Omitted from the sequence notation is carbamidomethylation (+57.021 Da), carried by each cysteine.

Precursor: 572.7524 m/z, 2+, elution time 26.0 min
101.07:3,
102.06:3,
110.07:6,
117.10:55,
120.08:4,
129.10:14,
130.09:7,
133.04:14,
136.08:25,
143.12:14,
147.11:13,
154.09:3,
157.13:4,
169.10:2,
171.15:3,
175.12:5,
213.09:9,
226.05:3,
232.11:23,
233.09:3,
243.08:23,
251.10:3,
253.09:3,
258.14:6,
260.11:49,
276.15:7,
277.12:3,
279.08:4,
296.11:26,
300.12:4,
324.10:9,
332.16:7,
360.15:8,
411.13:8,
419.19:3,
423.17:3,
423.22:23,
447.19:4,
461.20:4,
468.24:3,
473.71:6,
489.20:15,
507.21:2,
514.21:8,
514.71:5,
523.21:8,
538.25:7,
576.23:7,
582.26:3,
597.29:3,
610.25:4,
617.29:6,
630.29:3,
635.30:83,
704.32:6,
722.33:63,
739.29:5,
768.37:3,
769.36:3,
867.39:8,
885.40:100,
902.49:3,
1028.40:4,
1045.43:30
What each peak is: y7+ (885.40) | y5+ (635.30) | y6+ (722.33) | b2+ (260.11) | y8+ (1045.43) | internal CY-CO (296.11) | immonium Y (136.08) | y3+ (423.22) | a2+ (232.11) | internal PDFE (489.20) | y1-H2O+ (129.10) | immonium C(cam) (133.04) | y1+ (147.11) | internal PD (213.09) | internal CY (324.10) | y8-H2O++ (514.21) | internal CYS (411.13) | y7-H2O+ (867.39) | y8++ (523.21) | internal PDF (360.15) | y2+ (276.15) | y1-NH3+ (130.09) | y4+ (538.25) | y2-H2O+ (258.14) | y6-H2O+ (704.32) | y5-H2O+ (617.29) | y8-NH3++ (514.71) | internal SPD (300.12) | internal SPDF (447.19) | y8-NH3+ (1028.40) | immonium F (120.08) | internal FE (277.12) | internal YS-H2O (233.09) | internal YS (251.10) | immonium E (102.06)
Rank 1: VCYSPDFEK
Posterior probability: 99%
Alternatives: none
Mods: only the fixed ones
Theoretical neutral mass: 1143.4907 Da
Share of listed intensity explained: 76%
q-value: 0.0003
Order taken from the database: none

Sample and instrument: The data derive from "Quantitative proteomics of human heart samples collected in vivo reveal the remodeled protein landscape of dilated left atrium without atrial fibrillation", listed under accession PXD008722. Biological source: Homo sapiens. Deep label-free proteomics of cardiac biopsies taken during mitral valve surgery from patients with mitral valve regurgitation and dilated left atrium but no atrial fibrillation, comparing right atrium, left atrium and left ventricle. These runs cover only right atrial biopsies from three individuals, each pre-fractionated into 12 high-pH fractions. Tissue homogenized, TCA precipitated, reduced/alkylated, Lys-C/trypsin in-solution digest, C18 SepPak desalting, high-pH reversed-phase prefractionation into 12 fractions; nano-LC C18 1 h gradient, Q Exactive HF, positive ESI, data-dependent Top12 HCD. Experimental condition: material: right atrium biopsy; clinical group: mitral valve regurgitation; fraction: 8. The proteins were cleaved with trypsin. Fragmentation was done with HCD.